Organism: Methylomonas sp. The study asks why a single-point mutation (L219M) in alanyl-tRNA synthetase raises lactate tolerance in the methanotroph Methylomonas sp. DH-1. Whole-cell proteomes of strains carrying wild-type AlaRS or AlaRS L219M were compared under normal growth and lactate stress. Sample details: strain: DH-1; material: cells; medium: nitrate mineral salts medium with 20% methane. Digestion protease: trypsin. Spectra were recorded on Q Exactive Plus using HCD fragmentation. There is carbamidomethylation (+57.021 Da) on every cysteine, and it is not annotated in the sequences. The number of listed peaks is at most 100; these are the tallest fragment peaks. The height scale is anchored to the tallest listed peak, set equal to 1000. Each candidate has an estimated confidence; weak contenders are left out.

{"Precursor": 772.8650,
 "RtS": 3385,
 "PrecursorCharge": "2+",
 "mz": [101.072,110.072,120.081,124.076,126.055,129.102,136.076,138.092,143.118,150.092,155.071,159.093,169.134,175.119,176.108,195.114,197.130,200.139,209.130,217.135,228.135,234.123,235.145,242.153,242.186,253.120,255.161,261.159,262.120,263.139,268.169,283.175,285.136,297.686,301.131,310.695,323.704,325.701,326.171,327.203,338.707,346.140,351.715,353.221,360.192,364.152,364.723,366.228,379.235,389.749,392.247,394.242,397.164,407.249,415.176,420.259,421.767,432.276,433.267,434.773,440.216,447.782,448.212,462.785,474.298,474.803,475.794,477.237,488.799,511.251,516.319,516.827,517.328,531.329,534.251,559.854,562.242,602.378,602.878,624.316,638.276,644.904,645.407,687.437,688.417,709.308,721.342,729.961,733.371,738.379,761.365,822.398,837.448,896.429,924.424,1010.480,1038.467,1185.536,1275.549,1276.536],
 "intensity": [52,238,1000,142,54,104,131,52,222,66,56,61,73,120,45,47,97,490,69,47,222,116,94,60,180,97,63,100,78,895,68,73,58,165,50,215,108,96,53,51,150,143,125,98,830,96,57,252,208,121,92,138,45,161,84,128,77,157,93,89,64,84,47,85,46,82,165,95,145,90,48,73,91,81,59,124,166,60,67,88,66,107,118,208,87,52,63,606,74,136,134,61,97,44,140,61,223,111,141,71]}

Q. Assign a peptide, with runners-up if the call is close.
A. DTFLFHYNFPPF 99%

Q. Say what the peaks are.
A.
  110.072 immonium H
  120.081 immonium F
  136.076 immonium Y
  263.139 y2
  346.140 b3-H2O
  360.192 y3
  364.152 b3
  415.176 int(HYN)
  477.237 b4
  562.242 int(FHYN)
  733.371 a6
  761.365 b6
  896.429 a7
  924.424 b7
  1010.480 a8
  1038.467 b8
  1185.536 b9

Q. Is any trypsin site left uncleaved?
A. Count: 0.

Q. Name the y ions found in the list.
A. y2 and y3.

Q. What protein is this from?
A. Polyribonucleotide nucleotidyltransferase (pnp, A0A291IL37, Methylomonas koyamae), residues 371 to 382.

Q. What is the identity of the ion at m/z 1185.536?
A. m/z 1185.536 corresponds to b9, i.e. the first 9 residues (DTFLFHYNF), charge 1+.